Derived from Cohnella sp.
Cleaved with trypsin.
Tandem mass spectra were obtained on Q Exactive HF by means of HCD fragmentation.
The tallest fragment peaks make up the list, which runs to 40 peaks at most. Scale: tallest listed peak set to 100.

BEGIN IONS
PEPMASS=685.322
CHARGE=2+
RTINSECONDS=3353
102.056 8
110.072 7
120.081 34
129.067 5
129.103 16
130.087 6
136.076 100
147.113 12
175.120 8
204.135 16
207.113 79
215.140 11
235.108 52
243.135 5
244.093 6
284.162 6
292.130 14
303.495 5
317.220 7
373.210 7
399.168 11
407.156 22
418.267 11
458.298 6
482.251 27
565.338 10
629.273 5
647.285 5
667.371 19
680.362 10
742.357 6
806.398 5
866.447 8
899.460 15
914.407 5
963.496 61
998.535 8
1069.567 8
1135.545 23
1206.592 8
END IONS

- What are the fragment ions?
  y(1) (147.113) | y(2) (204.135) | y(3) (317.220) | y(4) (418.267) | y(5) (565.338) | y(6) (680.362) | y(7) (866.447) | y(8) (963.496) | y(8)²⁺ (482.251) | y(10) (1135.545) | y(11) (1206.592) | b(2) (235.108) | b(3) (292.130) | b(4) (407.156) | y(1)-H2O (129.103) | y(1)-NH3 (130.087) | a(2) (207.113) | int. AG (129.067) | int. TI (215.140) | int. AGD (244.093) | int. DPW (399.168) | int. PWDFT (647.285) | imm. F (120.081) | imm. Y (136.076)

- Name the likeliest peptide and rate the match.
  * YAGDPWDFTIGK (fairly confident, 90%)

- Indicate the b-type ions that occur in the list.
  b2, b3 and b4.

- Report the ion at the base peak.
  It is imm. Y at m/z 136.076: the immonium ion of tyrosine.

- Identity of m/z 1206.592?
  m/z 1206.592, ion y(11), the last 11 residues (AGDPWDFTIGK), charge 1+.

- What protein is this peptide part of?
  Iron-containing alcohol dehydrogenase (KB449_03530, A0ABT6TAZ6, Cohnella hashimotonis), residues 113 to 124.